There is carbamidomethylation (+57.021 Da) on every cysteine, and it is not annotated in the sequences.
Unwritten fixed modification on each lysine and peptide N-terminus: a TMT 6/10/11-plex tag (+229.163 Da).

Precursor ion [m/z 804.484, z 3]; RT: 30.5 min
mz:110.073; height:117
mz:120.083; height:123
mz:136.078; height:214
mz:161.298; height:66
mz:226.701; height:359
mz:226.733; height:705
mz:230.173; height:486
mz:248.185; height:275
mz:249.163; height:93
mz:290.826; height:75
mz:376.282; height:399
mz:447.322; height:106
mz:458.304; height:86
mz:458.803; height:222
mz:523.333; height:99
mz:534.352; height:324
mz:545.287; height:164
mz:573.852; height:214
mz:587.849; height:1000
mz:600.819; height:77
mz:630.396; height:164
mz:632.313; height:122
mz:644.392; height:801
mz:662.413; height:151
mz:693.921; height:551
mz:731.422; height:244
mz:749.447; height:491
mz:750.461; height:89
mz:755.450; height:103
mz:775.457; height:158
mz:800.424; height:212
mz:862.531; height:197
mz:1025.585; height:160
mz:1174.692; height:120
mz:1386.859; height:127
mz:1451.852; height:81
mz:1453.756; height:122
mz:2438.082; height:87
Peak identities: y1 376.282, y2 447.322, y3 534.352, y4 662.413, y5 749.447, y6 862.531, b4^2 458.803, b5^2 523.333, b6 1174.692, b6^2 587.849, b7^2 644.392, b8 1386.859, b8^2 693.921, b9^2 775.457, imm(Y) 136.078, whole tag 230.173, y5 M+1 750.461
Suggested sequence: KLTDEEIVYISQSAK
Probability: 0.99
Alternatives: none in contention
PTMs: only the fixed ones | Formula: C100[13C]12H186N21[15N]3O33 | Explained intensity: 60% | Bond coverage: 11 of 14 | Protein's organism: Arabidopsis thaliana | Residues the ladder does not order: K1-D4

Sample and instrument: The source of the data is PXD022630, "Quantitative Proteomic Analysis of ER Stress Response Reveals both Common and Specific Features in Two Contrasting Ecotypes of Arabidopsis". Origin (species): Arabidopsis thaliana. The sample: material: whole seedlings. The protease here was trypsin. Instrument: Q Exactive, HCD.